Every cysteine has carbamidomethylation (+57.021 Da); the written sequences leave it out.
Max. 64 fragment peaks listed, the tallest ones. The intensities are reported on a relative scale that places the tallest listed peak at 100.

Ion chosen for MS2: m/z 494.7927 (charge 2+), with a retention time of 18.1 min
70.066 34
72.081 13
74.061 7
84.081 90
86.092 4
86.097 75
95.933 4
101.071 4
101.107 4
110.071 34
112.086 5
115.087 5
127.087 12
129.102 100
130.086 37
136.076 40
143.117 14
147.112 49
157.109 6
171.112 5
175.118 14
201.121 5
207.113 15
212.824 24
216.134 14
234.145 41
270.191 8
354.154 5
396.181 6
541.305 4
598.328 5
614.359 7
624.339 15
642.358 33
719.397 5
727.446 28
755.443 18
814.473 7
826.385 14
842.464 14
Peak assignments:
y1	147.11
y2	234.15
y7	719.40
b2	270.19
b5	541.31
b6	642.36
b7	755.44
b8	842.46
y1-H2O	129.10
y1-NH3	130.09
y2-H2O	216.13
y8-H2O	814.47
b6-H2O	624.34
a6	614.36
a7	727.45
LS internal	201.12
immonium P	70.07
immonium T	74.06
immonium K-NH3	84.08
immonium L/I	86.10
immonium K	101.11
immonium R-NH3	112.09
Candidate sequences:
1. RIPSSTLSK	0.99
Modified residues: none
Order not fixed by the main ion series: R1-I2, P3-S5

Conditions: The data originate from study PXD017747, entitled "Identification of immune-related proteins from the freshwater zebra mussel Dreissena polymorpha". Biological source: Dreissena polymorpha. Digest: trypsin. Tandem mass spectra were obtained on Q Exactive HF.